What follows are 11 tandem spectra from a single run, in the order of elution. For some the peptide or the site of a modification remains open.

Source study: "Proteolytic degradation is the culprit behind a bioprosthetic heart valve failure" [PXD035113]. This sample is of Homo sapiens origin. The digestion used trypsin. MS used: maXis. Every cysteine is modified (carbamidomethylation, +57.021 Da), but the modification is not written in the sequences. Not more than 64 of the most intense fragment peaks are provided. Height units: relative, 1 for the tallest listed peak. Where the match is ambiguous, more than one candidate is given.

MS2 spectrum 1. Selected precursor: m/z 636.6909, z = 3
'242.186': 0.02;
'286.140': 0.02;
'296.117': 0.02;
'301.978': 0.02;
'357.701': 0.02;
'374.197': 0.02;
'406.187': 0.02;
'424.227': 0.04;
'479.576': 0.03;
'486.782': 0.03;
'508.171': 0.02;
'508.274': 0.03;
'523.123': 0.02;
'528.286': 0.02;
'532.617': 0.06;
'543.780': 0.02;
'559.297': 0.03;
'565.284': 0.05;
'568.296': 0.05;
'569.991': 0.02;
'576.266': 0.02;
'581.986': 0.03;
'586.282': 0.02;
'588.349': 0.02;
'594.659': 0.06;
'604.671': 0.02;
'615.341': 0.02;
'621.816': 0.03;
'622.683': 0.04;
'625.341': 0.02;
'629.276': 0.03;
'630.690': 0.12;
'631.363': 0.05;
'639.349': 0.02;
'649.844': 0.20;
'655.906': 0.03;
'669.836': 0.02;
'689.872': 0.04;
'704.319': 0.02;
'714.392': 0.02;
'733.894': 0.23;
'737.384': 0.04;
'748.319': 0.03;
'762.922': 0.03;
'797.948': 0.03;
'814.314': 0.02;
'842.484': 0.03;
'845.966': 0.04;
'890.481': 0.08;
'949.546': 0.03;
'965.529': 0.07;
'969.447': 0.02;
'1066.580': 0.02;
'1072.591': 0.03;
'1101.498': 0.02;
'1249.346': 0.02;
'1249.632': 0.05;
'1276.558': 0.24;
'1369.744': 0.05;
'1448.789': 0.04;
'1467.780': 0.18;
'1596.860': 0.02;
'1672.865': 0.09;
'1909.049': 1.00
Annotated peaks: 714.392 -> y6; 357.701 -> y6(2+); 842.484 -> y7 +K; 1072.591 -> y9 +TE; 649.844 -> y11(2+) +PE; 1369.744 -> y12 +A; 733.894 -> y13(2+) +P; 797.948 -> y14(2+) +K; 569.991 -> y15(3+) +I; 1066.580 -> b10; 845.966 -> b15(2+); 528.286 -> y9-NH3(2+); 1448.789 -> y13-H2O; 630.690 -> p-H2O(3+)
Suggested sequence: VTIKPAPETEKRPQDAK [probable, 90%]
Calculated monoisotopic mass: 1907.0476 Da; Bonds covered: 9 of 16; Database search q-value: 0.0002; Species: Homo sapiens; Precursor neutral mass: 1907.051 Da

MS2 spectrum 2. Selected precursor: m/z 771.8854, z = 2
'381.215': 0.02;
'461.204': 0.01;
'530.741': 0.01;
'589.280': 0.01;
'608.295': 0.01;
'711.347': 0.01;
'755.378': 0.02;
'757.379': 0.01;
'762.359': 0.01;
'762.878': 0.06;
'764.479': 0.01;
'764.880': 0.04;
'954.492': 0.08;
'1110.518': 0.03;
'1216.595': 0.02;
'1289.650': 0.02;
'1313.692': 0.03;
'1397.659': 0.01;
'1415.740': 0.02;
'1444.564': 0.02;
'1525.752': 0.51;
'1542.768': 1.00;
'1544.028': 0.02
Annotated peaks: 381.215 -> y3 +AYK; 954.492 -> y8; 589.280 -> b5; 1397.659 -> y12-NH3; 608.295 -> b11-H2O(2+); 762.878 -> p-H2O(2+); 1542.768 -> p
Suggested sequence: QTACKPEIAYAYK [possible, 60%]
Precursor neutral mass: 1541.756 Da

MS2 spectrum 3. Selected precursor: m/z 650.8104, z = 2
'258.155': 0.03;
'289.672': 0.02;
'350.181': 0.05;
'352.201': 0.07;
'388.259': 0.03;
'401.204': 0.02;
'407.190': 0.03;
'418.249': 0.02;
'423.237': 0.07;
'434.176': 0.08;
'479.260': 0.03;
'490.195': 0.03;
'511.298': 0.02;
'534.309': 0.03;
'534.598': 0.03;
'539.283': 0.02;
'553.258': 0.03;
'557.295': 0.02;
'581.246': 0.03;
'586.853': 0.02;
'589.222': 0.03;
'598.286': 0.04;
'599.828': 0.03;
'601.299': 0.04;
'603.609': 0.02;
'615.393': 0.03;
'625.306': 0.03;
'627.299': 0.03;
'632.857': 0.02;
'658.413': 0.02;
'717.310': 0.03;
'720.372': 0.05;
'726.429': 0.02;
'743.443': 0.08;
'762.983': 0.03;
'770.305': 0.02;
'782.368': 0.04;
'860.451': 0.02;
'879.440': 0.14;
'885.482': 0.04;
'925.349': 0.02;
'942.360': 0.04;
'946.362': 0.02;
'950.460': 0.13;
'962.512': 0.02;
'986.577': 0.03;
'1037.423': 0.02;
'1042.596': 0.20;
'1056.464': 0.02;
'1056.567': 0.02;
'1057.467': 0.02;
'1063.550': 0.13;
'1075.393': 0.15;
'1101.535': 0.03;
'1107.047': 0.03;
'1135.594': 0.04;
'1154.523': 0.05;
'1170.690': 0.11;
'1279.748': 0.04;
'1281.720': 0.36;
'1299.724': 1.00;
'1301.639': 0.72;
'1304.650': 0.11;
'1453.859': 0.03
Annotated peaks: 720.372 -> y7; 434.176 -> b4; 581.246 -> b5 +F; 942.360 -> b9; 1154.523 -> b11 +LV; 1037.423 -> b10-H2O
Suggested sequence: [Gln->pyro-Glu]-QGQHFCGGSLVK [probable, 90%]
Calculated monoisotopic mass: 1299.6030 Da; Bonds covered: 4 of 11; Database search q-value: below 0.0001; Species: Homo sapiens; Precursor neutral mass: 1299.606 Da
Likely interfering peptide: EKGEIQNILQK (2+), giving 388.259 -> y3; 557.295 -> b5; 743.443 -> y6; 1042.596 -> y9; 1170.690 -> y10

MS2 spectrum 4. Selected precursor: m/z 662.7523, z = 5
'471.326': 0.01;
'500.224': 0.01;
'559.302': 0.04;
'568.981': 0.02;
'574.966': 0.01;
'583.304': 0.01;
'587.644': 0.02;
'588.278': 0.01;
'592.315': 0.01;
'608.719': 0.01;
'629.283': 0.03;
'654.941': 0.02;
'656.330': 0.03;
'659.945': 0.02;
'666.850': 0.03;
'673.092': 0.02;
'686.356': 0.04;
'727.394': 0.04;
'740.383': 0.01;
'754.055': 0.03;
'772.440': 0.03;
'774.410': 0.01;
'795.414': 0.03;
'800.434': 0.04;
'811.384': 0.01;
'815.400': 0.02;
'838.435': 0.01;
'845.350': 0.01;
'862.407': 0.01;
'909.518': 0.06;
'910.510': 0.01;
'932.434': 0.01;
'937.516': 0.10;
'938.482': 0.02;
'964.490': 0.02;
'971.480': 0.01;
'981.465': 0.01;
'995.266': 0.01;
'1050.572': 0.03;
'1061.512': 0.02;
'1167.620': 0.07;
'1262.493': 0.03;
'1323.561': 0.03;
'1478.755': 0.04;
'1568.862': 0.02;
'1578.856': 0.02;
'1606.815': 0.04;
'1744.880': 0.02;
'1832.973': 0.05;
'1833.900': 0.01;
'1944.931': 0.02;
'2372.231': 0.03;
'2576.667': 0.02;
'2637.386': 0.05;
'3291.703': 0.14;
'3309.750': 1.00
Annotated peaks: 1478.755 -> y12; 1606.815 -> y13 +Q; 964.490 -> y16(2+) +ALH; 754.055 -> y19(3+) +GFQ; 559.302 -> b5; 800.434 -> b7 +QL; 937.516 -> b8 +H; 1050.572 -> b9 +I; 727.394 -> b13(2+); 1061.512 -> b18-NH3(2+)
Suggested sequence: FSRPAQLHIGFQALHQFCAQHGRPPRPR [probable, 90%]
Calculated monoisotopic mass: 3308.7115 Da; Bonds covered: 8 of 27; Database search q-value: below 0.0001; Species: Homo sapiens; Precursor neutral mass: 3308.725 Da

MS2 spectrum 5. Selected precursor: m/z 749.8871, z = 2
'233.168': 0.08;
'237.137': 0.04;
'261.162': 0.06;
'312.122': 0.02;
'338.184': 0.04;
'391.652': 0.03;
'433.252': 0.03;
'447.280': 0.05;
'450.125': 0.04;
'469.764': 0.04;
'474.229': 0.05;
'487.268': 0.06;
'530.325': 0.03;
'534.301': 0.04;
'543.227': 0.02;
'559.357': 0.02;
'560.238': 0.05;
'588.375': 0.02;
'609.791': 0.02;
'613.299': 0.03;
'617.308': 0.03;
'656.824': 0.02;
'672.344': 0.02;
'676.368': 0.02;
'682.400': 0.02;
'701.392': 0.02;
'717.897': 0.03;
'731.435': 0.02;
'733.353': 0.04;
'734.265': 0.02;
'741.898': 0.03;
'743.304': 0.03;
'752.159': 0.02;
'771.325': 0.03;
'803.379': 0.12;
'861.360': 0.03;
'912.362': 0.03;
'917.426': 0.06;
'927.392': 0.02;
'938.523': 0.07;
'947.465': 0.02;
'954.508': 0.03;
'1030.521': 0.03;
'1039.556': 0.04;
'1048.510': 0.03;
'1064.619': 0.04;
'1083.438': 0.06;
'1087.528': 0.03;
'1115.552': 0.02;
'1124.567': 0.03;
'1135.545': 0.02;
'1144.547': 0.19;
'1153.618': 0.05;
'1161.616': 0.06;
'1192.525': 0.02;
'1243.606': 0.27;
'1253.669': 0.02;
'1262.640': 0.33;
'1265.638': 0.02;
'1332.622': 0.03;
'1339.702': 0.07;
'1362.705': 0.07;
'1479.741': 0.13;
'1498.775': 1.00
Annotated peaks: 487.268 -> y5; 947.465 -> y9; 474.229 -> y9(2+); 1048.510 -> y10 +T; 1161.616 -> y11 +L; 1262.640 -> y12 +T; 237.137 -> b2 +HV; 338.184 -> b3 +T; 1144.547 -> y11-NH3; 672.344 -> y13-H2O(2+); 433.252 -> b4-H2O; 534.301 -> b5-H2O; 1498.775 -> p
Suggested sequence: HVTLTTLMDTGPGR [probable, 90%]
Calculated monoisotopic mass: 1497.7610 Da; Bonds covered: 5 of 13; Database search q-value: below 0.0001; Species: Homo sapiens; Precursor neutral mass: 1497.760 Da

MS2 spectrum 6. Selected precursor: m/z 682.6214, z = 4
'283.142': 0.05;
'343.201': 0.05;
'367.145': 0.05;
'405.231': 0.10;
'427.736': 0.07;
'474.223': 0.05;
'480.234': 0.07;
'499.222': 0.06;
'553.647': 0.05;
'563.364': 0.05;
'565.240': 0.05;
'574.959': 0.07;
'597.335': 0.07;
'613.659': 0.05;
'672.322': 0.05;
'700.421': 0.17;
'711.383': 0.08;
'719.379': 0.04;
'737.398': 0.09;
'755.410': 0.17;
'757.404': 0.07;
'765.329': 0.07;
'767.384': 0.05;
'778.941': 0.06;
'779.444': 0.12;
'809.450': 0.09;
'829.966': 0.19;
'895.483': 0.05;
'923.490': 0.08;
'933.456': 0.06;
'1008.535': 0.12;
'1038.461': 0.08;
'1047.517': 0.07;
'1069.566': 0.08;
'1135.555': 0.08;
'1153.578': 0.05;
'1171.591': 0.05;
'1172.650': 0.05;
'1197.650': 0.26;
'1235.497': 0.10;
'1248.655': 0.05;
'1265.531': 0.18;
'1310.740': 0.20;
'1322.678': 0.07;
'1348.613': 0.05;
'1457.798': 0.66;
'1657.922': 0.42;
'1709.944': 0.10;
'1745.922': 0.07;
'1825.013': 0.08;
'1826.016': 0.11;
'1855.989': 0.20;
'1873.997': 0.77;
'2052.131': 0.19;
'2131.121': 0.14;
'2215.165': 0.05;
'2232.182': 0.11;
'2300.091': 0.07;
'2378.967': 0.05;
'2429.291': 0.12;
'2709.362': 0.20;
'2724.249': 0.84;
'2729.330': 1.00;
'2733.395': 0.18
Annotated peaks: 563.364 -> y4; 700.421 -> y5 +H; 1197.650 -> y9; 1310.740 -> y10 +L; 1457.798 -> y11 +F; 778.941 -> y12(2+) +V; 1657.922 -> y13 +T; 1873.997 -> y15 +SE; 2131.121 -> y18 +TGV; 2232.182 -> y19 +T; 597.335 -> b6; 755.410 -> b8 +TG; 427.736 -> b9(2+) +V; 1171.591 -> b12 +SET; 1855.989 -> y15-H2O; 2215.165 -> y19-NH3; 283.142 -> b3-NH3; 737.398 -> b8-H2O; 923.490 -> b10-H2O; 1153.578 -> b12-H2O; 757.404 -> b15-NH3(2+)
Suggested sequence: NGKPVTTGVSETVFLPREDHLFRK [probable, 90%]
Calculated monoisotopic mass: 2726.4504 Da; Bonds covered: 11 of 23; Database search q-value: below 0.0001; Species: Homo sapiens; Precursor neutral mass: 2726.456 Da

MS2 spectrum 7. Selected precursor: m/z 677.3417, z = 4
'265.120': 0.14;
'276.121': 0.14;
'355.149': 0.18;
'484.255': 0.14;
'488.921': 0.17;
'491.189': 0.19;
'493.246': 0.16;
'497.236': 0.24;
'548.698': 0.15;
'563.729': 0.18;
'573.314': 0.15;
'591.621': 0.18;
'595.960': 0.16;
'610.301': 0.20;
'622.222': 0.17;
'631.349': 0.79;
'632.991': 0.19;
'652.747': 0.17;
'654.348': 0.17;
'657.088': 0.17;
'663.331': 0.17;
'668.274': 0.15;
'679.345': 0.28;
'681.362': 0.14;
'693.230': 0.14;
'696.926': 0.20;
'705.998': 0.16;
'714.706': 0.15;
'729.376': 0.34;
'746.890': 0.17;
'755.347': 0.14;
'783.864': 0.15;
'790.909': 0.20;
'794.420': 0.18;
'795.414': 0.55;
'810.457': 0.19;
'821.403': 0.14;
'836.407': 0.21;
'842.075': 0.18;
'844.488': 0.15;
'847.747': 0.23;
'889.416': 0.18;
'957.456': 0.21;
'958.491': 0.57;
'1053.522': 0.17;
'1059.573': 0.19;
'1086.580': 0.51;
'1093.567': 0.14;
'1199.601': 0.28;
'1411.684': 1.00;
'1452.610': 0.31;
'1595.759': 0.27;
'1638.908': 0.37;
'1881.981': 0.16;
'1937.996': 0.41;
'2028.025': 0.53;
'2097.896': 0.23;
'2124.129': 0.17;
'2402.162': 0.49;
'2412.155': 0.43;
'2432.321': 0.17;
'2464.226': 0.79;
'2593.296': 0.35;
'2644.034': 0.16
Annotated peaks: 631.349 -> y6; 794.420 -> y7 +Y; 1411.684 -> y12; 1937.996 -> y17; 1093.567 -> y19(2+) +TF; 729.376 -> y19(3+); 2464.226 -> y21 +YD; 2593.296 -> y22 +E; 746.890 -> y13-H2O(2+)
Suggested sequence: IEYDTFGELKVPNDKYYGAQTVR [probable, 90%]
Calculated monoisotopic mass: 2705.3337 Da; Bonds covered: 7 of 22; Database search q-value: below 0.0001; Species: Homo sapiens; Precursor neutral mass: 2705.338 Da

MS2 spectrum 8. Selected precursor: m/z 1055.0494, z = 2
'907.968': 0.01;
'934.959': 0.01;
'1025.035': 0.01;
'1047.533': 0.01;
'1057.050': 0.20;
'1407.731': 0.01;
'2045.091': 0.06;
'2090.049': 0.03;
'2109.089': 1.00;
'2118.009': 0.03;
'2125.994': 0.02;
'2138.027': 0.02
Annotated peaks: 907.968 -> b16-NH3(2+); 2109.089 -> p
Suggested sequence: KIYPTVNCQPLGM[Oxidation]ISLMK [unlikely, 35%]; KIYPTVNCQPLGMISLM[Oxidation]K [unlikely, 25%]
The fragments leave the site open.
Precursor neutral mass: 2108.084 Da

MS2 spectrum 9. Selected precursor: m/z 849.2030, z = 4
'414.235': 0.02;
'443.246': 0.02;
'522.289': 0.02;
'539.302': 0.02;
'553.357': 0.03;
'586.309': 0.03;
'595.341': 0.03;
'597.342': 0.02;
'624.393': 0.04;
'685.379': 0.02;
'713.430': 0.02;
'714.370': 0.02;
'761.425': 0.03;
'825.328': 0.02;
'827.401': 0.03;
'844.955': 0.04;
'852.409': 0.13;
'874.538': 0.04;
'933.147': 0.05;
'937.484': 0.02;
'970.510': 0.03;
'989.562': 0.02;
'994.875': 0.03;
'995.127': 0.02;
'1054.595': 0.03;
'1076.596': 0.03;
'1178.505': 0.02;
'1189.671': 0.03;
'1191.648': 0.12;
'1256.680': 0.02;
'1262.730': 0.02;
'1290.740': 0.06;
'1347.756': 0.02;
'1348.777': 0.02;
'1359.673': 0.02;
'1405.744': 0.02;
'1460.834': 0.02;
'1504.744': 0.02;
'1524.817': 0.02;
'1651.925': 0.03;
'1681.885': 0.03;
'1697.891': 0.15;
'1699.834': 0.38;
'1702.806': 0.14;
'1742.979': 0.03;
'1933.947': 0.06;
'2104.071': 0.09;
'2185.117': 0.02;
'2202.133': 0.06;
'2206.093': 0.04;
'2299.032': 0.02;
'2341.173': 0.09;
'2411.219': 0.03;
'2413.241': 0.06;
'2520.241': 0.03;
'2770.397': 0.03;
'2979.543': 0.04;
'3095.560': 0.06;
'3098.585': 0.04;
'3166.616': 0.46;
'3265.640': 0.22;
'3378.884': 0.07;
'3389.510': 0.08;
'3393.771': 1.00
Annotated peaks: 553.357 -> y4; 624.393 -> y5 +A; 874.538 -> y7 +LH; 989.562 -> y8 +D; 1076.596 -> y9 +S; 1189.671 -> y10 +L; 595.341 -> y10(2+); 1347.756 -> y12 +SA; 1460.834 -> y13 +L; 1742.979 -> y16 +PNA; 2104.071 -> y19 +DDM; 2411.219 -> y22 +AHV; 970.510 -> y27(3+); 3095.560 -> y29 +DA; 3166.616 -> y30 +A; 3265.640 -> y31 +V; 414.235 -> b4; 1054.595 -> b11; 1191.648 -> b12 +H; 1405.744 -> b14 +VD; 1933.947 -> b19; 2520.241 -> b25; 2770.397 -> b27 +LH; 2185.117 -> y20-H2O; 844.955 -> p-NH3(4+); 3393.771 -> p
Suggested sequence: KVADALTNAVAHVDDMPNALSALSDLHAHKLR [confident, 99%]
Calculated monoisotopic mass: 3392.7623 Da; Bonds covered: 19 of 31; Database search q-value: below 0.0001; Species: Homo sapiens; Precursor neutral mass: 3392.783 Da

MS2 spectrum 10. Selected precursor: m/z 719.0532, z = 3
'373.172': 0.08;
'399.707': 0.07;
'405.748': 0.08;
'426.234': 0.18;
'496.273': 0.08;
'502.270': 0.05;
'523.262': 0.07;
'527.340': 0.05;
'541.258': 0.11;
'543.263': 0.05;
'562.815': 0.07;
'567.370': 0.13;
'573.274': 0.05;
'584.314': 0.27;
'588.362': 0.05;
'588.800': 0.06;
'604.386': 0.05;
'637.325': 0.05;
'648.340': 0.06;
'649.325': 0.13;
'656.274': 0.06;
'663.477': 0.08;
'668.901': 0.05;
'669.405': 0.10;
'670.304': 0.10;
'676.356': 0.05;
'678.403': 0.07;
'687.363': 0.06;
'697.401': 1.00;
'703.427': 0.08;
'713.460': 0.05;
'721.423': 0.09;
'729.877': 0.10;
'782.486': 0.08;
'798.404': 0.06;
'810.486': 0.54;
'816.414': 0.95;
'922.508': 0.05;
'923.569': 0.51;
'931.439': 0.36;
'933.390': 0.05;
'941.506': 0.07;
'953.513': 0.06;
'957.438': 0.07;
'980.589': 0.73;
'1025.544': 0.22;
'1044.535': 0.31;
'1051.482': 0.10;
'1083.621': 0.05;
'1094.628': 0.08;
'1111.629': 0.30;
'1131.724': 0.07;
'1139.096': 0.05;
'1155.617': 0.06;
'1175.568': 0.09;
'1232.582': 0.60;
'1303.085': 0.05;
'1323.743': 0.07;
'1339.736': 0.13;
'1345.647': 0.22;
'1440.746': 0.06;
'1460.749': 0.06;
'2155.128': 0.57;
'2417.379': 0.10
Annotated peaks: 816.414 -> y7; 931.439 -> y8 +D; 1044.535 -> y9 +L; 1175.568 -> y10 +M; 1232.582 -> y11 +G; 1345.647 -> y12 +L; 729.877 -> y13(2+) +L; 584.314 -> b5; 697.401 -> b6 +I; 810.486 -> b7 +L; 405.748 -> b7(2+); 923.569 -> b8 +L; 980.589 -> b9 +G; 1111.629 -> b10 +M; 1339.736 -> b12 +LD; 373.172 -> y3-H2O; 798.404 -> y7-H2O; 399.707 -> y7-H2O(2+); 1440.746 -> y13-H2O; 669.405 -> a6; 782.486 -> a7; 426.234 -> internal PAEK; 670.304 -> internal PAEKDE
Suggested sequence: NRELAILLGMLDPAEKDEK [probable, 90%]
Calculated monoisotopic mass: 2154.1355 Da; Bonds covered: 8 of 18; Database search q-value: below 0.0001; Species: Homo sapiens; Precursor neutral mass: 2154.138 Da

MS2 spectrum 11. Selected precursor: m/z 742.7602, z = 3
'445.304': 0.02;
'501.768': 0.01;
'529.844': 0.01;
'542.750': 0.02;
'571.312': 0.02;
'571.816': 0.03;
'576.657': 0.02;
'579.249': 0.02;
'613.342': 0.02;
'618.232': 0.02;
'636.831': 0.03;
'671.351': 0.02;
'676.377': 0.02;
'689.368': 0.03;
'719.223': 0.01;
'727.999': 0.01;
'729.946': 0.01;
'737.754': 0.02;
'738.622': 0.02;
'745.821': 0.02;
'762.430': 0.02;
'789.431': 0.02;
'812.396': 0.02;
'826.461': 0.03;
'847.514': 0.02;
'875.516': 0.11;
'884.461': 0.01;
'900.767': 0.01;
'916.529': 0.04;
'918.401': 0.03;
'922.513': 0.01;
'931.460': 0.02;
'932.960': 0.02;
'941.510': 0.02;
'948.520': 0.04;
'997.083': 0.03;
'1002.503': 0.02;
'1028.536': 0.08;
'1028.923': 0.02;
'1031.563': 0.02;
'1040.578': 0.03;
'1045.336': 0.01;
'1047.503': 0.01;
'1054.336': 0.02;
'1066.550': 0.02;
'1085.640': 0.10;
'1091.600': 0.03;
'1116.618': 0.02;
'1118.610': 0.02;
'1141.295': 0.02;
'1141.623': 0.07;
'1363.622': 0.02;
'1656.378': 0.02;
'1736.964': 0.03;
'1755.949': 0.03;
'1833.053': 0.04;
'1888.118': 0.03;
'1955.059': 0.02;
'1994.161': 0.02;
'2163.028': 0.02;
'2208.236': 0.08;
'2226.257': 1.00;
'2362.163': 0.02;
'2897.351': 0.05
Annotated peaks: 941.510 -> y8; 1028.536 -> y9 +S; 1141.623 -> y10 +L; 571.312 -> y10(2+); 676.377 -> y12(2+) +PL; 1888.118 -> y17; 762.430 -> b8; 875.516 -> b9 +I; 1085.640 -> b11 +PL; 997.083 -> b19(2+); 1040.578 -> b20(2+) +S; 1031.563 -> b20-H2O(2+); 847.514 -> a9; 2226.257 -> p
Suggested sequence: [Gln->pyro-Glu]-QGGLGPIRIPLLSDLTHQISK [probable, 90%]
Calculated monoisotopic mass: 2225.2532 Da; Bonds covered: 8 of 20; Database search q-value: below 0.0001; Species: Homo sapiens; Precursor neutral mass: 2225.259 Da